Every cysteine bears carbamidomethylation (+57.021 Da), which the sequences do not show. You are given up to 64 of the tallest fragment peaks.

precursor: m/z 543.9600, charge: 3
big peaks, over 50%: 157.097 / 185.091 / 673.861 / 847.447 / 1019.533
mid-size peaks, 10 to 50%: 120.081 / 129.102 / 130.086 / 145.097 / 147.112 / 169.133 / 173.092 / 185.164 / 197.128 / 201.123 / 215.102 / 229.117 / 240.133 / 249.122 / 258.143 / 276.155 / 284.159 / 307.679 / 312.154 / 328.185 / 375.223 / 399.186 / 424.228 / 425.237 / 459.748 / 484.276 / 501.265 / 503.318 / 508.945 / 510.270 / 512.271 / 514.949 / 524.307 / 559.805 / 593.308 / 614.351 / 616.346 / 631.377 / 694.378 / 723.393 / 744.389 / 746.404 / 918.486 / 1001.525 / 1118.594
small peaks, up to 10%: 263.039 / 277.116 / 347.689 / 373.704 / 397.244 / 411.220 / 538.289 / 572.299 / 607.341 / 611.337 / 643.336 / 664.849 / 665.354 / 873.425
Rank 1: SPVDLVTATDQKVEK
Assignment confidence: confident, 99%
Next best: none found
Elemental formula: C70H120N18O26; Theoretical neutral mass: 1628.8621 Da; Precursor error: -2.4 ppm; Intensity explained: 88%; Bonds covered: 14 of 14; Organism: Homo sapiens; Neutral mass: 1628.858 Da; Order not fixed by the main ion series: none
Fragment annotation:
y1-H2O	129.10
y1-NH3	130.09
int. TA-CO	145.10
y1	147.11
a2	157.10
int. PV-CO	169.13
int. TA	173.09
b2	185.09
int. PV	197.13
int. VT	201.12
int. VD	215.10
int. DL	229.12
y2-H2O	258.14
y2	276.16
b3	284.16
y5-NH3++	307.68
int. PVD	312.15
int. VDL	328.19
y6++	373.70
y3	375.22
b4	399.19
y7++	424.23
int. PVDL	425.24
y8++	459.75
a5	484.28
y9-H2O++	501.27
y4	503.32
y9++	510.27
b5	512.27
y14+++	514.95
int. PVDLV	524.31
p-NH3+++	538.29
y10++	559.81
y11-H2O++	607.34
b6	611.34
y5-NH3	614.35
y11++	616.35
y5	631.38
y12-H2O++	664.85
y12-H2O++ iso1	665.35
y12++	673.86
b7-H2O	694.38
y13++	723.39
y6	746.40
y7	847.45
y8	918.49
y9-H2O	1001.53
y9	1019.53
y10	1118.59

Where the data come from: The sample derives from Homo sapiens. Fragmentation was done with HCD.